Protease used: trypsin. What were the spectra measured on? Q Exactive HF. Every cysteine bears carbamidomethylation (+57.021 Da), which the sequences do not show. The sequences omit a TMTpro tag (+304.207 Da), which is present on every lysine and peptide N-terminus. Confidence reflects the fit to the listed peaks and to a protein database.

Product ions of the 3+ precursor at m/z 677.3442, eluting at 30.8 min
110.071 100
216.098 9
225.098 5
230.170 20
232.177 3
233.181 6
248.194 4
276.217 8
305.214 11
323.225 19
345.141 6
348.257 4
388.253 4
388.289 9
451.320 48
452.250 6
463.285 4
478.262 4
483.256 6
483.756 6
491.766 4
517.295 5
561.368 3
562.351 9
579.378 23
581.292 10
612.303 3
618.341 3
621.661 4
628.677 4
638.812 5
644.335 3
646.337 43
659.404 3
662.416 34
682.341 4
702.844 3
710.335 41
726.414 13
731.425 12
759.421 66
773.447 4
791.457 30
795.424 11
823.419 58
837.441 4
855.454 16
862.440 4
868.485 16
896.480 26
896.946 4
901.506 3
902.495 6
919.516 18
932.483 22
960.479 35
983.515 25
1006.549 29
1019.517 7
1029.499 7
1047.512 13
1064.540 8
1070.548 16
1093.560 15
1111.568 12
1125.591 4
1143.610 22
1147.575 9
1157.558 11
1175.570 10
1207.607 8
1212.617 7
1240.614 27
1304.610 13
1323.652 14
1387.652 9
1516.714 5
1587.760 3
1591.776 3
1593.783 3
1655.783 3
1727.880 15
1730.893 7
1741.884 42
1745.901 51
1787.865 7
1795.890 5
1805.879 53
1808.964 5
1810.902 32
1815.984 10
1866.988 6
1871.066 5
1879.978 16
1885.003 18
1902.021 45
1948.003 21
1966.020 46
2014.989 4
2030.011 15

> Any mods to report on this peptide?
Yes, it has oxidation on M1 and oxidation on M9.

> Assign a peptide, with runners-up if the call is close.
M(+15.99)EELHSQEM(+15.99)QK [firm]

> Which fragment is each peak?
{"110.071": "imm H", "305.214": "whole tag", "345.141": "int SQE", "451.320": "y1", "452.250": "b1", "483.256": "y5-H2O++", "483.756": "y5-H2O++ 13C", "517.295": "b2-CH4SO", "561.368": "y2-H2O", "562.351": "y2-NH3", "579.378": "y2", "581.292": "b2", "646.337": "b3-CH4SO", "662.416": "y3-CH4SO", "682.341": "a3", "710.335": "b3", "726.414": "y3", "759.421": "b4-CH4SO", "791.457": "y4-CH4SO", "795.424": "a4", "823.419": "b4", "837.441": "y4-H2O", "855.454": "y4", "896.480": "b5-CH4SO", "919.516": "y5-CH4SO", "932.483": "a5", "960.479": "b5", "983.515": "y5", "1006.549": "y6-CH4SO", "1019.517": "a6", "1029.499": "b6-H2O", "1047.512": "b6", "1070.548": "y6", "1111.568": "b7-CH4SO", "1143.610": "y7-CH4SO", "1147.575": "a7", "1157.558": "b7-H2O", "1175.570": "b7", "1207.607": "y7", "1240.614": "b8-CH4SO", "1304.610": "b8", "1387.652": "b9-CH4SO", "2030.011": "prec"}

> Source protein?
Splicing factor proline and glutamine rich (Sfpq, A0ABZ3NND6), residues 562 to 572 (shared; other genes: 1).